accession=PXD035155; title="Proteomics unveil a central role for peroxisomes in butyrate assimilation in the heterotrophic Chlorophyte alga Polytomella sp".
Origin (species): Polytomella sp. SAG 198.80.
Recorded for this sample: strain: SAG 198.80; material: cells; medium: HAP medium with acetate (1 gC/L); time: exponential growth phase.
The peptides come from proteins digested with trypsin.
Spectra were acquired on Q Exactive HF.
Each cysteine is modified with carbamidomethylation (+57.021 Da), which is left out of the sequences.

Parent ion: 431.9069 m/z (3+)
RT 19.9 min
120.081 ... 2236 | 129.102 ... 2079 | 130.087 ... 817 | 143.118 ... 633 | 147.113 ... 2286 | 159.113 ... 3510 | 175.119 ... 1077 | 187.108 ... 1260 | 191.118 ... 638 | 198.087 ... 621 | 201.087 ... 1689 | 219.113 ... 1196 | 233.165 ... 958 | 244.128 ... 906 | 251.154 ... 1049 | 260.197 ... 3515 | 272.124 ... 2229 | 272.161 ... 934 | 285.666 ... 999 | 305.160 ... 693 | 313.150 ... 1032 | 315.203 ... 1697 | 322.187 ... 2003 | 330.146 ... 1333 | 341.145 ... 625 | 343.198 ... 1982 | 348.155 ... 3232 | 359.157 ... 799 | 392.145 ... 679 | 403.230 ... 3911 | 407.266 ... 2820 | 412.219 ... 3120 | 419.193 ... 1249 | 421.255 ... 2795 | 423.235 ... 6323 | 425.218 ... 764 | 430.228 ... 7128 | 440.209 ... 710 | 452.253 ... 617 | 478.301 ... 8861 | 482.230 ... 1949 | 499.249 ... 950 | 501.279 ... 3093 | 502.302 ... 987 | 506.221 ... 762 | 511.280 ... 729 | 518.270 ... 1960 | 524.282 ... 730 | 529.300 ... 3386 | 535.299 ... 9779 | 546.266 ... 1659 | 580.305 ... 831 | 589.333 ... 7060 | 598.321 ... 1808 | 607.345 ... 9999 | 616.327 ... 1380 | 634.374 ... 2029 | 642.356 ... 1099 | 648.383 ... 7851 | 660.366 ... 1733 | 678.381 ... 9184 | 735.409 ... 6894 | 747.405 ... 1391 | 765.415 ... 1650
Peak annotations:
147.113 y1 +K
260.197 y2 +I
407.266 y3 +F
478.301 y4 +A
607.345 y5 +E
678.381 y6 +A
765.415 y7 +S
187.108 b2 +SV
315.203 b3 +K
430.228 b4 +D
529.300 b5 +V
616.327 b6 +S
129.102 y1-H2O
130.087 y1-NH3
589.333 y5-H2O
660.366 y6-H2O
747.405 y7-H2O
412.219 b4-H2O
598.321 b6-H2O
159.113 a2
191.118 internal AF-CO
201.087 internal AE
219.113 internal AF
244.128 internal KD
272.124 internal AEA
330.146 internal EAF-H2O
343.198 internal VKD
348.155 internal EAF
359.157 internal SAEA
419.193 internal AEAF
120.081 imm F
Leading candidate: SVKDVSAEAFIK, 99%
Molecular formula: C58H96N14O19
Theoretical neutral mass: 1292.6976 Da
Error: +1.0 ppm
Share of listed intensity explained: 58%
Bond coverage: 10 of 11
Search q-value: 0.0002
Source protein: Small ribosomal subunit protein eS19 (PPAR00522_LOCUS6168, A0A7S0UYS0)
Protein positions: 8-19
Neutral mass: 1292.699 Da
Residues whose order the peaks leave open: S1-V2